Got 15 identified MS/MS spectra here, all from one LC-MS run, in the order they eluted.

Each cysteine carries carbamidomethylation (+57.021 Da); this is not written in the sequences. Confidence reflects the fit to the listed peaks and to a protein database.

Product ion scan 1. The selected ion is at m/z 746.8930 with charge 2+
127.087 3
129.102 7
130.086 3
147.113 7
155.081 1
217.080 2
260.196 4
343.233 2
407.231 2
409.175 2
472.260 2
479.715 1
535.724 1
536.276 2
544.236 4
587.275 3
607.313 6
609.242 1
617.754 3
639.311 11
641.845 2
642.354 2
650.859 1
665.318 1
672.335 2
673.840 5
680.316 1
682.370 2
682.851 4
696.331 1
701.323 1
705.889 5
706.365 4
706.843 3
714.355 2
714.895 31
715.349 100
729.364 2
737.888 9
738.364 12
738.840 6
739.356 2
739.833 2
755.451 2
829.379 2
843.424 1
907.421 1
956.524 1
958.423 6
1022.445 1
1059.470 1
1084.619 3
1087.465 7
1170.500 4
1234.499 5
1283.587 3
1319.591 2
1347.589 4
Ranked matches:
1. ERTGVVLSNKM[Oxidation]DK, probability 90%
Molecular formula: C61H109N19O22S; Monoisotopic mass: 1491.7715 Da; Matched intensity: 26%; Organism: Bacteroides xylanisolvens; Stretches of unproven order: R2-V6, S8-N9, M11-D12
Annotated peaks: y1-18 (129.102) | y1-17 (130.086) | y1 (147.113) | y3 (409.175) | b11-18^2 (607.313) | b6 (642.354) | b12-17^2 (665.318) | b12^2 (673.840) | y12^2 (682.370) | p-64^2 (714.895) | p-18^2 (737.888) | b7 (755.451) | b9 (956.524) | b10 (1084.619)
Probably co-isolated: SEVRDNQEEM[Oxidation]LK [z=2] - b2 (217.080) | y2 (260.196) | y3 (407.231) | y4 (536.276) | b5 (587.275) | b6 (701.323) | b7 (829.379) | y7 (907.421) | b8 (958.423) | y8 (1022.445) | b9 (1087.465) | b10 (1234.499) | b11 (1347.589)

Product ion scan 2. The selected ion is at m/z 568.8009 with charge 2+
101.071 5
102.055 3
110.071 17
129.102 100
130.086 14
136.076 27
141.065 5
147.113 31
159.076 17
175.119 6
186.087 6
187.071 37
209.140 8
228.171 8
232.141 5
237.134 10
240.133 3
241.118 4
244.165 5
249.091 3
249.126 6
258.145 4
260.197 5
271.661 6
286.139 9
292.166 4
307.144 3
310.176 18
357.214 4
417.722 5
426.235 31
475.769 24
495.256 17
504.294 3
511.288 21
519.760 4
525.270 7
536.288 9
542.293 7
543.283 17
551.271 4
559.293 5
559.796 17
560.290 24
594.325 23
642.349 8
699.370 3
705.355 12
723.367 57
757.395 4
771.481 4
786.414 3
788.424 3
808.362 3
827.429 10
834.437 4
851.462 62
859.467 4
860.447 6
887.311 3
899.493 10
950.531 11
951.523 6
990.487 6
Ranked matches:
1. DAVKEVGQYK, probability 99%
Molecular formula: C50H81N13O17; Monoisotopic mass: 1135.5873 Da; Matched intensity: 80%; Organism: Bacteroides intestinalis; Stretches of unproven order: none
Annotated peaks: imm(Q) (101.071) | imm(E) (102.055) | y1-18 (129.102) | y1-17 (130.086) | imm(Y) (136.076) | y1 (147.113) | a2 (159.076) | int GQ (186.087) | b2 (187.071) | int VK (228.171) | a3 (258.145) | b3 (286.139) | y2-18 (292.166) | y2 (310.176) | int VKE (357.214) | y7-17^2 (417.722) | y7^2 (426.235) | y8^2 (475.769) | y4 (495.256) | y9^2 (511.288) | b5-18 (525.270) | b5 (543.283) | p-18^2 (559.796) | p-17^2 (560.290) | y5 (594.325) | b6 (642.349) | b7 (699.370) | y6-18 (705.355) | y6 (723.367) | b8 (827.429) | y7-17 (834.437) | y7 (851.462) | y8 (950.531) | b9 (990.487)

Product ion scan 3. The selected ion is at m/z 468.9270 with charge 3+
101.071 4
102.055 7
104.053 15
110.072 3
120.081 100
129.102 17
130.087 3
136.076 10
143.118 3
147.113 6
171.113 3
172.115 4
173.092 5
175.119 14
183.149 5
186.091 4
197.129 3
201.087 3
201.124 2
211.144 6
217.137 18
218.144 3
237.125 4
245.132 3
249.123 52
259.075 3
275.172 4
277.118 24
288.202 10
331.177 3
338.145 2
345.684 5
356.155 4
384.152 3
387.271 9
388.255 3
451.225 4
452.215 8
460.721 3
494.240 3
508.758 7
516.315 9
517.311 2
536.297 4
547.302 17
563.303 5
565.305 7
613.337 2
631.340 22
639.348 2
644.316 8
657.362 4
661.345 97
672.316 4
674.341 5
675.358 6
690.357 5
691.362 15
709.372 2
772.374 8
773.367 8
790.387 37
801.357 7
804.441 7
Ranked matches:
1. GTKLSTSVDGALGAK, probability 90%
Molecular formula: C59H105N17O22; Monoisotopic mass: 1403.7620 Da; Matched intensity: 11%; Organism: Bacteroides intestinalis; Stretches of unproven order: G1-V8, G10-A11, G13-A14
Annotated peaks: y1-18 (129.102) | y1-17 (130.087) | y1 (147.113) | y2-17 (201.124) | y3 (275.172) | y4 (388.255) | y6 (516.315) | y7 (631.340) | b7-18 (657.362)
Probably co-isolated: FENCVIR [z=2] - y1 (175.119) | b2 (277.118) | y2 (288.202) | y3 (387.271) | y4 (547.302) | y5 (661.345) | y6 (790.387)

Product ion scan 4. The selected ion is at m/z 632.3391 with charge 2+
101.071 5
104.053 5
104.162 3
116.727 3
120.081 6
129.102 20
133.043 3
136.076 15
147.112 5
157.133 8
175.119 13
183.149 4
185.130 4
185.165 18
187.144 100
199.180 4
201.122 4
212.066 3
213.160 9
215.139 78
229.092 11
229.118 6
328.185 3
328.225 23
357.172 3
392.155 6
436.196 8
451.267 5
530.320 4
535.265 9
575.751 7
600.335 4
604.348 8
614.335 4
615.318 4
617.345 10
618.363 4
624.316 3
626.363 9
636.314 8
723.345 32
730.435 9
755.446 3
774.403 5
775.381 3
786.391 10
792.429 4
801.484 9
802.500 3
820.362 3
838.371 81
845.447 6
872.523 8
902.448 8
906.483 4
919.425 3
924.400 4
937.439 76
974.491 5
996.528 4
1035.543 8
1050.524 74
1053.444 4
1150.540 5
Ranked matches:
1. NNYAALSGVQVK, probability 90%
Molecular formula: C55H90N16O18; Monoisotopic mass: 1262.6619 Da; Matched intensity: 12%; Stretches of unproven order: L6-S7, G8-V11
Annotated peaks: imm(Q) (101.071) | y1-18 (129.102) | imm(Y) (136.076) | y1 (147.112) | b2-17 (212.066) | b2 (229.092) | b3 (392.155) | y5 (530.320) | y6-17 (600.335) | y7 (730.435) | y8 (801.484) | y9 (872.523)
Probably co-isolated: TIIVDSTVTCR [z=2] - y1 (175.119) | b2 (215.139) | b3 (328.225) | y3 (436.196) | y4 (535.265) | y5 (636.314) | y6 (723.345) | y7 (838.371) | y8 (937.439) | y9 (1050.524)

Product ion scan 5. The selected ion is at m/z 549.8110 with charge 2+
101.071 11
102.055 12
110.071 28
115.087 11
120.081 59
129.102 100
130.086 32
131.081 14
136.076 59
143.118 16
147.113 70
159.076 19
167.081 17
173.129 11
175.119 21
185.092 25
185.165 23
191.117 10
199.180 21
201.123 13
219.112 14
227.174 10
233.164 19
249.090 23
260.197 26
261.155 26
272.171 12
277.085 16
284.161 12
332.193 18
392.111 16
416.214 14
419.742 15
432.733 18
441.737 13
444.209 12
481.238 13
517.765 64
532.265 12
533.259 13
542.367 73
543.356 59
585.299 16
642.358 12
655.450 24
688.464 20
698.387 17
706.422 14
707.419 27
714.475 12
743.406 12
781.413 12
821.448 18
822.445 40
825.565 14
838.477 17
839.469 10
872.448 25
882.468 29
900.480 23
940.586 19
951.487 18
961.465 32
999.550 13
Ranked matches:
1. ILETIQEPR, probability 90%
Molecular formula: C48H83N13O16; Monoisotopic mass: 1097.6081 Da; Matched intensity: 9%; Organism: Bacteroides intestinalis; Stretches of unproven order: I5-E7
Annotated peaks: imm(Q) (101.071) | imm(E) (102.055) | y1 (175.119) | a2 (199.180) | b2 (227.174) | y2 (272.171) | y5 (642.358) | y6 (743.406) | y7 (872.448)

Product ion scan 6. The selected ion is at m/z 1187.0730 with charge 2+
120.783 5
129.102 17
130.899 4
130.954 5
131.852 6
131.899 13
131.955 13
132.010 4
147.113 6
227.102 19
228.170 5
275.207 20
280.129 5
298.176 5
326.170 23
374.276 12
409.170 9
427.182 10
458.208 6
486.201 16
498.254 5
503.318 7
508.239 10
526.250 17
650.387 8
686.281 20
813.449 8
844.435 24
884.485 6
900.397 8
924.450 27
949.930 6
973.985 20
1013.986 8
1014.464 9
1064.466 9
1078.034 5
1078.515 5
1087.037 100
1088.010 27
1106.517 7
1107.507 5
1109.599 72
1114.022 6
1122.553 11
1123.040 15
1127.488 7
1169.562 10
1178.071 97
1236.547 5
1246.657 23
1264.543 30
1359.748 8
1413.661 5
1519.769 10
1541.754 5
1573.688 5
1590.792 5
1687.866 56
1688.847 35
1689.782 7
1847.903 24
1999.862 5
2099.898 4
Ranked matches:
1. EAPEVCPACLHPQAYFEVKK, probability 99%
Molecular formula: C106H161N27O31S2; Monoisotopic mass: 2372.1293 Da; Matched intensity: 77%; Stretches of unproven order: P3-E4, P7-A8, P12-Q13
Annotated peaks: y1-18 (129.102) | y1 (147.113) | int PE (227.102) | int VK (228.170) | y2 (275.207) | b3-18 (280.129) | int PEV (326.170) | y3 (374.276) | b4-18 (409.170) | b4 (427.182) | int PEVC (486.201) | a5 (498.254) | y4 (503.318) | b5-18 (508.239) | b5 (526.250) | y5 (650.387) | b6 (686.281) | y6 (813.449) | y14^2 (844.435) | y7 (884.485) | y15^2 (924.450) | y16^2 (973.985) | y18-18^2 (1078.034) | y18-17^2 (1078.515) | y18^2 (1087.037) | y9 (1109.599) | b19^2 (1114.022) | y19^2 (1122.553) | b10 (1127.488) | p-18^2 (1178.071) | a11 (1236.547) | y10 (1246.657) | b11 (1264.543) | y11 (1359.748) | y12 (1519.769) | y14 (1687.866) | y15 (1847.903) | b17 (1999.862)

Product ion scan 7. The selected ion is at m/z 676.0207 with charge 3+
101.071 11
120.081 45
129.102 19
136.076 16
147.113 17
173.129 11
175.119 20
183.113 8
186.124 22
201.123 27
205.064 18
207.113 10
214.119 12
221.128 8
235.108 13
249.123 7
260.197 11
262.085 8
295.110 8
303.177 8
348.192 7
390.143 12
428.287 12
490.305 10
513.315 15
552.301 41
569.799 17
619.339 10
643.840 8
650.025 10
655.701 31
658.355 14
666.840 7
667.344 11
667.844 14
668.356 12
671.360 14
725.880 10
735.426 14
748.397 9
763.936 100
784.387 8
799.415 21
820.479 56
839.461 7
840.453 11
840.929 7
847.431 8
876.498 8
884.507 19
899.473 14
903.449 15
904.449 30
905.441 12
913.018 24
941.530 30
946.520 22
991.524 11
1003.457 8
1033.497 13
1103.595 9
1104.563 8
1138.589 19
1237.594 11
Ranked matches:
1. EVSLFDVYEGKNLEAGKK, probability 90%
Molecular formula: C91H144N22O30; Monoisotopic mass: 2025.0419 Da; Matched intensity: 16%; Organism: Bacteroides intestinalis; Stretches of unproven order: E1-V2, S3-L4, D6-K17
Annotated peaks: imm(F) (120.081) | y1-18 (129.102) | imm(Y) (136.076) | y1 (147.113) | a2 (201.123) | y13^2 (725.880) | y14^2 (799.415) | y16^2 (899.473)

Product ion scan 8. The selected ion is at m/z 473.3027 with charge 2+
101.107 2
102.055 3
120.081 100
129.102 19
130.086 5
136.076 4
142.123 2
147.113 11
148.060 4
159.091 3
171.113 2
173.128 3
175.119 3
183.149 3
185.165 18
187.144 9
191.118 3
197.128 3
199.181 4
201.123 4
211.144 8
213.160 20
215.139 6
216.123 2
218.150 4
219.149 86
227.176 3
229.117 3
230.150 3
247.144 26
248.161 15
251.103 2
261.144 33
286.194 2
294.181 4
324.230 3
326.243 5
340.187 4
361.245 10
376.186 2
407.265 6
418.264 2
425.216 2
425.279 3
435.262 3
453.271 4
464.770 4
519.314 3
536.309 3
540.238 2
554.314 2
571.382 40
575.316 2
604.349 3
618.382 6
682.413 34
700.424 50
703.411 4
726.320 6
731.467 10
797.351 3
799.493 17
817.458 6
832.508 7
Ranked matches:
1. ITLVSALTK, probability 99%
Molecular formula: C43H80N10O13; Monoisotopic mass: 944.5906 Da; Matched intensity: 19%; Stretches of unproven order: S5-A6
Annotated peaks: imm(K) (101.107) | y1-18 (129.102) | y1-17 (130.086) | y1 (147.113) | a2 (187.144) | b2-18 (197.128) | b2 (215.139) | y2-18 (230.150) | y2 (248.161) | y3 (361.245) | y5 (519.314) | y6 (618.382) | y7 (731.467) | b8 (799.493) | y8 (832.508)

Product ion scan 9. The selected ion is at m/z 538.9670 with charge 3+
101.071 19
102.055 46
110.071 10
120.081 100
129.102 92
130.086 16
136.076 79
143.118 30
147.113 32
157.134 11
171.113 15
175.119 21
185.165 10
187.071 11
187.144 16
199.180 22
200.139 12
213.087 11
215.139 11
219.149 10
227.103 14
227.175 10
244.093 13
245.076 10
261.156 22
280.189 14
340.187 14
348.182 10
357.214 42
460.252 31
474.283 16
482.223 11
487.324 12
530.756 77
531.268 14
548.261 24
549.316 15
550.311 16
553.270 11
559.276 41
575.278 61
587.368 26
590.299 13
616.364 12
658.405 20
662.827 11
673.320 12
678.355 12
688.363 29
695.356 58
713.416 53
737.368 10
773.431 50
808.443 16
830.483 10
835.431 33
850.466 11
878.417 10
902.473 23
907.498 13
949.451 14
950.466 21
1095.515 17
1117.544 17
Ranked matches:
1. LRGFIADEPELINK, probability 99%
Molecular formula: C73H119N19O22; Monoisotopic mass: 1613.8777 Da; Matched intensity: 37%; Stretches of unproven order: L1-F4
Annotated peaks: imm(E) (102.055) | imm(F) (120.081) | y1-18 (129.102) | y1-17 (130.086) | y1 (147.113) | y2 (261.156) | int PEL (340.187) | y6^2 (357.214) | b4 (474.283) | y4 (487.324) | b5 (587.368) | y5 (616.364) | b6 (658.405) | y6 (713.416) | b7 (773.431) | b8 (902.473)
Probably co-isolated: QDFLDAVDR [z=2] - y1 (175.119) | b2 (244.093) | y4 (460.252) | y5 (575.278) | y6 (688.363) | y7 (835.431)

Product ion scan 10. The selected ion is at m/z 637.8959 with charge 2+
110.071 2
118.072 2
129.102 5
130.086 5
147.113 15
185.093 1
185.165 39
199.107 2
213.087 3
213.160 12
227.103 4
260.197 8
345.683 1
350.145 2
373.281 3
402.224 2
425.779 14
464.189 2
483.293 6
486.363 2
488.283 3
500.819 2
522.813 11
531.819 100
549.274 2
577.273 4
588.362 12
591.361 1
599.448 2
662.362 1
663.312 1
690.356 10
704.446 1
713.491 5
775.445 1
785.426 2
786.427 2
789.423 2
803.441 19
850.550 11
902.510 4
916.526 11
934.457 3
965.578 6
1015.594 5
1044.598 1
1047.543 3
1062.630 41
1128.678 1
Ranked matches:
1. VLPDHNLLLIK, probability 99%
Molecular formula: C60H103N15O15; Monoisotopic mass: 1273.7758 Da; Matched intensity: 84%; Organism: Bacteroides intestinalis; Stretches of unproven order: none
Annotated peaks: imm(H) (110.071) | y1-18 (129.102) | y1-17 (130.086) | y1 (147.113) | int PD-28 (185.093) | a2 (185.165) | int PD (213.087) | b2 (213.160) | y2 (260.197) | int PDH (350.145) | y3 (373.281) | y7^2 (425.779) | int PDHN (464.189) | y8^2 (483.293) | y4 (486.363) | y9-18^2 (522.813) | y9^2 (531.819) | int PDHNL (577.273) | y10^2 (588.362) | y5 (599.448) | int PDHNLL (690.356) | y6 (713.491) | b7 (789.423) | y7 (850.550) | b8 (902.510) | y8 (965.578) | b9 (1015.594) | y9 (1062.630) | b10 (1128.678)

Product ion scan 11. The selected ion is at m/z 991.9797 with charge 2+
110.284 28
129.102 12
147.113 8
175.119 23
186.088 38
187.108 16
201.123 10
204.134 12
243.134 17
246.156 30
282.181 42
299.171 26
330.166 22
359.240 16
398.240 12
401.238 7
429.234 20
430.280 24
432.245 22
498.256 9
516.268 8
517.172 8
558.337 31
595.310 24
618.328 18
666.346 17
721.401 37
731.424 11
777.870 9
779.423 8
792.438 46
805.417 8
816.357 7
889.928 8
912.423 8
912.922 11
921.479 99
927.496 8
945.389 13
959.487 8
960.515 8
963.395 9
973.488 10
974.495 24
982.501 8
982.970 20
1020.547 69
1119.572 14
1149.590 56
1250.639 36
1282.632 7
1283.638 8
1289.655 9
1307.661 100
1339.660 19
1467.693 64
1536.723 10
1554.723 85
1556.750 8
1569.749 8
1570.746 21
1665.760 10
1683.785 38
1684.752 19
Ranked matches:
1. VSIESCGTEVEAYQALAR, probability 99%
Molecular formula: C83H135N23O31S; Monoisotopic mass: 1981.9415 Da; Matched intensity: 65%; Stretches of unproven order: V1-S2, I3-E4
Annotated peaks: y1 (175.119) | b2 (187.108) | int SI (201.123) | int IE (243.134) | y2 (246.156) | b3-18 (282.181) | int SIE (330.166) | y3 (359.240) | a4 (401.238) | b4 (429.234) | y4 (430.280) | b5-18 (498.256) | b5 (516.268) | y5 (558.337) | y6 (721.401) | y14^2 (777.870) | y7 (792.438) | b8-18 (816.357) | y16-18^2 (889.928) | y8 (921.479) | p-18^2 (982.970) | y9 (1020.547) | y10 (1149.590) | y11 (1250.639) | y12-18 (1289.655) | y12 (1307.661) | y13 (1467.693) | y14-18 (1536.723) | y14 (1554.723) | y15-18 (1665.760)

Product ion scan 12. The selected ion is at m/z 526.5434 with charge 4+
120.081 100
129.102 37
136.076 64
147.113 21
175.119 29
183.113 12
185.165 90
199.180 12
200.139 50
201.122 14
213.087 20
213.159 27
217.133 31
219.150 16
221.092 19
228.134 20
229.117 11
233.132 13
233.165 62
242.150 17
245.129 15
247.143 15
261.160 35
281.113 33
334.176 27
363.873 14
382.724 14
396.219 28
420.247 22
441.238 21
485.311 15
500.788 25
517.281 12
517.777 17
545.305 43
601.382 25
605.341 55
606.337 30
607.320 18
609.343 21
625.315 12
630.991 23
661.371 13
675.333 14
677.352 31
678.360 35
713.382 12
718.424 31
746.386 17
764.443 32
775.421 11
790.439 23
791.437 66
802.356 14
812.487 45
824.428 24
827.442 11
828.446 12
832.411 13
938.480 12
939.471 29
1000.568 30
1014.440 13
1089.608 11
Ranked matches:
1. FIEKNNLPFPLIADTDKK, probability 90%
Molecular formula: C98H155N23O28; Monoisotopic mass: 2102.1412 Da; Matched intensity: 23%; Stretches of unproven order: F1-I2, E3-N6, L7-F9, P10-L11, A13-K17
Annotated peaks: imm(F) (120.081) | y1-18 (129.102) | y1 (147.113) | a2 (233.165) | b2 (261.160) | y9^2 (500.788) | y6 (677.352) | b6 (746.386) | y7 (790.439) | y9 (1000.568)

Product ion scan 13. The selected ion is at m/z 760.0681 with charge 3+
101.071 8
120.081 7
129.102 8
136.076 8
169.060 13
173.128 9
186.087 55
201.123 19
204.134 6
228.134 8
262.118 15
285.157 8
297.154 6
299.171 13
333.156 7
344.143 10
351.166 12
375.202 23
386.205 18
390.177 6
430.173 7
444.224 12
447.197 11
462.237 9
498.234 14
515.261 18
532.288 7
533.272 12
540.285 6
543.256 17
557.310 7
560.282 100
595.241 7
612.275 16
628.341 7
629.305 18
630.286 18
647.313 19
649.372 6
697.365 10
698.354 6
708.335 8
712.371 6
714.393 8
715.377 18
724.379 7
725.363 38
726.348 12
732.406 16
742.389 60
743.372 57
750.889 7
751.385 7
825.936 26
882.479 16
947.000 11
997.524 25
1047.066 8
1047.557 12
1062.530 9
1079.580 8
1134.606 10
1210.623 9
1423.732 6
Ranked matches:
1. GQVTELGAVNVMTGIYTGRSPK, probability 90%
Molecular formula: C98H164N28O32S; Monoisotopic mass: 2277.1787 Da; Matched intensity: 25%; Stretches of unproven order: G1-Q2, G7-V9, N10-V11, T13-K22
Annotated peaks: imm(Q) (101.071) | y1-18 (129.102) | imm(Y) (136.076) | b2-17 (169.060) | b2 (186.087) | int GAV (228.134) | b3 (285.157) | b4 (386.205) | y13^2 (712.371) | y16^2 (825.936) | y17^2 (882.479) | y18^2 (947.000) | y19^2 (997.524) | y20^2 (1047.066) | y10 (1079.580) | y11 (1210.623) | y13 (1423.732)

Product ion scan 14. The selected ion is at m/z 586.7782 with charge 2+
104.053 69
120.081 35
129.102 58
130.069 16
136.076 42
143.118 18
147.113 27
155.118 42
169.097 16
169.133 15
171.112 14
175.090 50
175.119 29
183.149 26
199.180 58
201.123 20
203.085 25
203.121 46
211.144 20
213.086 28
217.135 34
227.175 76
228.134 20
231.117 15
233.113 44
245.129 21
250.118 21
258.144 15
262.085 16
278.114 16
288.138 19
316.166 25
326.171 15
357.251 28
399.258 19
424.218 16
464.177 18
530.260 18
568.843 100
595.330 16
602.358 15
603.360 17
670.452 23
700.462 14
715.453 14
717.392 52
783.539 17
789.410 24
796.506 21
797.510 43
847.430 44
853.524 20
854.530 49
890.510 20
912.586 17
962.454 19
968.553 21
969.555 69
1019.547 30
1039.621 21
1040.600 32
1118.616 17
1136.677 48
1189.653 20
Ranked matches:
1. NYADIYTVVD, probability 90%
Molecular formula: C53H77N11O19; Monoisotopic mass: 1171.5397 Da; Matched intensity: 8%; Organism: Bacteroides intestinalis; Stretches of unproven order: N1-Y2, A3-D4, I5-V8, V9-D10
Annotated peaks: imm(Y) (136.076) | y2 (233.113) | a2 (250.118) | b2 (278.114) | b4 (464.177)
Probably co-isolated: ILVPFAVESSLSGVGKR [z=3] - y1 (175.119) | b2 (227.175) | y6 (603.360) | y9 (890.510) | y10 (1019.547) | y11 (1118.616) | y12 (1189.653)

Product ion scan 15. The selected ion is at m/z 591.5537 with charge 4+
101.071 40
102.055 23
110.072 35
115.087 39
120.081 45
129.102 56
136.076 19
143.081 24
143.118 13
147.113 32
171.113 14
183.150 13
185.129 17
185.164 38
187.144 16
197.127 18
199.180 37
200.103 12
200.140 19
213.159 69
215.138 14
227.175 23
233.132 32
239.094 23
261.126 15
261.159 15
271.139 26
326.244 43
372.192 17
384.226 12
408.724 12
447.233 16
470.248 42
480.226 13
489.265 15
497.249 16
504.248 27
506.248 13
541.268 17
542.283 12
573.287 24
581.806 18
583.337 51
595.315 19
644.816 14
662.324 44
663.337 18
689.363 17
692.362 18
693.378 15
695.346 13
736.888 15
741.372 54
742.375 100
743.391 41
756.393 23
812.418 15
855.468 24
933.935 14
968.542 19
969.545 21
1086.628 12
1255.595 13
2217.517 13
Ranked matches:
1. AAQLLNDLHVPFEM[Oxidation]NALSAHR, probability 90%
Molecular formula: C103H163N31O31S; Monoisotopic mass: 2362.1852 Da; Matched intensity: 23%; Organism: Bacteroides intestinalis; Stretches of unproven order: N6-V10, P11-A16, S18-R21
Annotated peaks: imm(Q) (101.071) | imm(E) (102.055) | imm(H) (110.072) | a2 (115.087) | imm(F) (120.081) | b2 (143.081) | b3 (271.139) | b4 (384.226) | y4 (470.248) | y5 (583.337) | y11^2 (644.816) | y16^2 (933.935)

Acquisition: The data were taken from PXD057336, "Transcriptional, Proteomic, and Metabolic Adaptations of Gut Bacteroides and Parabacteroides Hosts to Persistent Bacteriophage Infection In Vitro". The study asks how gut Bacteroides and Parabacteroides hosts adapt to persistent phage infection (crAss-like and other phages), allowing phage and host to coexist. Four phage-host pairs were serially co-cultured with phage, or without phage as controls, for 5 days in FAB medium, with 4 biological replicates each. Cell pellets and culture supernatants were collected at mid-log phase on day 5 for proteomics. The proteins underwent trypsin digestion. Spectra from Orbitrap Exploris 480, fragmentation method HCD.